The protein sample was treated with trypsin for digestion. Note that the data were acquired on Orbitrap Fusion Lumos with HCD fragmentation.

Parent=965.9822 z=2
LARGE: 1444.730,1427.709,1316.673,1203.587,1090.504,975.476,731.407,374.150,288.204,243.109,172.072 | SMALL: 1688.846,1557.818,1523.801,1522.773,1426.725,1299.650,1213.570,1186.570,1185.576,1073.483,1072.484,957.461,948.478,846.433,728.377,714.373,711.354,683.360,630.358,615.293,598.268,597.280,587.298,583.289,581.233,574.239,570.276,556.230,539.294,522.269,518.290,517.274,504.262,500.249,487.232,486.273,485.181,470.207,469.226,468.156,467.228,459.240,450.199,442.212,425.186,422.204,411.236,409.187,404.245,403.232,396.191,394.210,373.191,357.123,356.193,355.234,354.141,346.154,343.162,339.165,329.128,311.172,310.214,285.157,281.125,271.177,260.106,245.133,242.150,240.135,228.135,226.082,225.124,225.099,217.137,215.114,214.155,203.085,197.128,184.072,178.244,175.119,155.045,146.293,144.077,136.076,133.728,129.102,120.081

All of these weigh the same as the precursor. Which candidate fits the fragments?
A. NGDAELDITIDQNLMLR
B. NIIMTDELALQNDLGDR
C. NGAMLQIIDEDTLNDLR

Answer: C
b and y ion matches: 3 for A, 2 for B and 20 for C.

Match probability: 99%
Fragment matches: [(144.077, "a2"), (155.045, "b2-NH3"), (172.072, "b2"), (175.119, "y1"), (203.085, "internal-AM"), (214.155, "internal-LQ-CO"), (215.114, "a3"), (217.137, "internal-ML-CO"), (225.099, "b3-H2O"), (226.082, "b3-NH3"), (228.135, "internal-LN"), (242.150, "internal-LQ"), (243.109, "b3"), (245.133, "internal-ML"), (260.106, "internal-GAM"), (271.177, "y2-NH3"), (288.204, "y2"), (343.162, "internal-LND"), (346.154, "a4"), (355.234, "internal-LQI"), (357.123, "b4-NH3"), (373.191, "internal-MLQ"), (374.150, "b4"), (403.232, "y3"), (459.240, "a5"), (469.226, "b5-H2O"), (470.207, "b5-NH3"), (486.273, "internal-MLQI"), (487.232, "b5"), (500.249, "y4-NH3"), (517.274, "y4"), (587.298, "a6"), (597.280, "b6-H2O"), (598.268, "b6-NH3"), (615.293, "b6"), (630.358, "y5"), (711.354, "b7-NH3"), (714.373, "y6-NH3"), (728.377, "b7"), (731.407, "y6"), (846.433, "y7"), (957.461, "precursor-NH3(2+)"), (975.476, "y8"), (1072.484, "y9-H2O"), (1073.483, "y9-NH3"), (1090.504, "y9"), (1185.576, "y10-H2O"), (1186.570, "y10-NH3"), (1203.587, "y10"), (1299.650, "y11-NH3"), (1316.673, "y11"), (1426.725, "y12-H2O"), (1427.709, "y12-NH3"), (1444.730, "y12"), (1557.818, "y13"), (1688.846, "y14")]